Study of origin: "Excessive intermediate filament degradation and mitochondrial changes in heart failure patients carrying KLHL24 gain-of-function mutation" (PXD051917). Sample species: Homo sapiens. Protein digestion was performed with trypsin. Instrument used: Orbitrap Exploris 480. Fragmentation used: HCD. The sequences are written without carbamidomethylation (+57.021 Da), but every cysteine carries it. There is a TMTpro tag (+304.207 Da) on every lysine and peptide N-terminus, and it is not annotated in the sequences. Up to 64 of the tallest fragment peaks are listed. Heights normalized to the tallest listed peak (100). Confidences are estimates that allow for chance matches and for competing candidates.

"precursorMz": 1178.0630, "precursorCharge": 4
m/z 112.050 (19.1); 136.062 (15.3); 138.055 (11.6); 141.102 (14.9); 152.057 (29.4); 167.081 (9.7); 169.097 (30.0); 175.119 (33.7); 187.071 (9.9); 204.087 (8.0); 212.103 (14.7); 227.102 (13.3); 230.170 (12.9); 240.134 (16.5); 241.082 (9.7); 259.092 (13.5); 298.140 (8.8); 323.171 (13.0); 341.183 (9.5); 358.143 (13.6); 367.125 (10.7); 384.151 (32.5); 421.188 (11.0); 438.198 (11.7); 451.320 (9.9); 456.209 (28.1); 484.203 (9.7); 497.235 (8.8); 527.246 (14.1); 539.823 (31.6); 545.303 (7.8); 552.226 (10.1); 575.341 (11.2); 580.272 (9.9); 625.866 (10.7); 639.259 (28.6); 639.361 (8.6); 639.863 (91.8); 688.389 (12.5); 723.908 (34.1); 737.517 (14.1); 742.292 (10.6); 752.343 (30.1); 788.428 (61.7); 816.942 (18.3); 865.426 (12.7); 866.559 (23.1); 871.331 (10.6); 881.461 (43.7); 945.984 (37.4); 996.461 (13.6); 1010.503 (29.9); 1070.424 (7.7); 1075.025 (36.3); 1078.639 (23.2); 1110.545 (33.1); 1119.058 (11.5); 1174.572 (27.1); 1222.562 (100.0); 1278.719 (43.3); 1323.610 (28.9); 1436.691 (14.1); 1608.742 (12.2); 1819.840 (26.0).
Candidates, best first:
- KEPDAEPAEGEEEEAQP[Oxidation]AATDAPNGDLTPEMILSMMDR (85%)
- KEPDAEPAEGEEEEAQPAATDAP[Oxidation]NGDLTPEMILSMMDR (5%)
The peaks do not settle the modification site.
Mods: oxidation on P17
Chemical formula: C184[13C]14H316N46[15N]4O75S3
Calculated mass: 4708.1963 Da
Mass error: +5.6 ppm
Intensity explained: 78%
Protein match: Transcriptional repressor CTCF (CTCF, P49711)
Position in protein: 690-727
Taxon: Homo sapiens
Measured neutral mass: 4708.223 Da
Matched peaks (top candidate): 175.119 -> y1+ +R | 421.188 -> y3+ +MD | 552.226 -> y4+ +M | 639.259 -> y5+ +S | 752.343 -> y6+ +L | 865.426 -> y7+ +I | 996.461 -> y8+ +M | 1222.562 -> y10+ +PE | 1323.610 -> y11+ +T | 1436.691 -> y12+ +L | 1608.742 -> y14+ +GD | 1819.840 -> y16+ +PN | 737.517 -> b1+ +K | 866.559 -> b2+ +E | 1078.639 -> b4+ +PD | 539.823 -> b4++ | 575.341 -> b5++ +A | 1278.719 -> b6+ +E | 639.863 -> b6++ | 688.389 -> b7++ +P | 723.908 -> b8++ +A | 788.428 -> b9++ +E | 816.942 -> b10++ +G | 881.461 -> b11++ +E | 945.984 -> b12++ +E | 1010.503 -> b13++ +E | 1075.025 -> b14++ +E | 1110.545 -> b15++ +A | 1174.572 -> b16++ +Q | 141.102 -> internal PA-CO | 169.097 -> internal PA | 187.071 -> internal DA | 212.103 -> internal PN | 227.102 -> internal EP | 241.082 -> internal EE-H2O | 259.092 -> internal EE | 298.140 -> internal AEP | 358.143 -> internal PEM | 384.151 -> internal PNGD | 484.203 -> internal PAEGE | 497.235 -> internal PNGDL